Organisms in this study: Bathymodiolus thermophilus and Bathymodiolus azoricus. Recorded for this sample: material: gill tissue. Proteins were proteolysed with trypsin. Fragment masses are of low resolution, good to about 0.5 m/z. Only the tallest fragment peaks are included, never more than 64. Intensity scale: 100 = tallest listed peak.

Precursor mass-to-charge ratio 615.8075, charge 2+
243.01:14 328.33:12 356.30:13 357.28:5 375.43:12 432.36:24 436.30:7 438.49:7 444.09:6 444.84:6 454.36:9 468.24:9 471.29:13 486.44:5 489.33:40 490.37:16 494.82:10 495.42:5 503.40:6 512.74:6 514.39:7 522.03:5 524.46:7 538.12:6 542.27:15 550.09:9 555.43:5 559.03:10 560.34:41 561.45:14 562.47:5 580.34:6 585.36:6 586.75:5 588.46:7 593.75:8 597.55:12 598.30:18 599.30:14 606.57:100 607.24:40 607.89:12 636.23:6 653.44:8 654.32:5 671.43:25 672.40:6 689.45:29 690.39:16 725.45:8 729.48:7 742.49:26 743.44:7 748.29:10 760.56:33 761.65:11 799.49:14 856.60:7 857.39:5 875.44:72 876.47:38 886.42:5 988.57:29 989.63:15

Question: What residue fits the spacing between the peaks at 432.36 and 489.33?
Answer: Between the peaks lies a gap of 56.97, matching glycine (G), for which the residue mass is 57.02.

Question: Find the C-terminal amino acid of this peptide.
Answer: Arginine, symbol R.

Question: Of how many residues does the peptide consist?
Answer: 13 residues.

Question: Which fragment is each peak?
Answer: precursor-H2O++ 606.57; y9+ 875.44; y6+ 560.34; y5+ 489.33; y9+ iso1 876.47; y8+ 760.56; y10+ 988.57; y7+ 689.45; b8+ 742.49; b7+ 671.43; y4+ 432.36; y7+ iso1 690.39; y5+ iso1 490.37; b6+ 542.27; y10+ iso1 989.63; y6+ iso1 561.45; b3+ 243.01; b9+ 799.49; b4+ 356.30; b5+ 471.29; a4+ 328.33; y3+ 375.43; y8+ iso1 761.65; y11++ 559.03; y10++ 494.82; b5-NH3+ 454.36; b7-H2O+ 653.44; b8-NH3+ 725.45; a6+ 514.39; b6-H2O+ 524.46; y9++ 438.49; b10+ 856.60

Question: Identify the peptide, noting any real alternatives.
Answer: GGQIDAEAGGSLR
P(correct): 0.99
Runners-up: none

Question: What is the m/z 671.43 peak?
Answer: Peak m/z 671.43 -> b7+: the first 7 residues (GGQIDAE), charge 1+.

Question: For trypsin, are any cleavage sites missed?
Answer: Count: 0.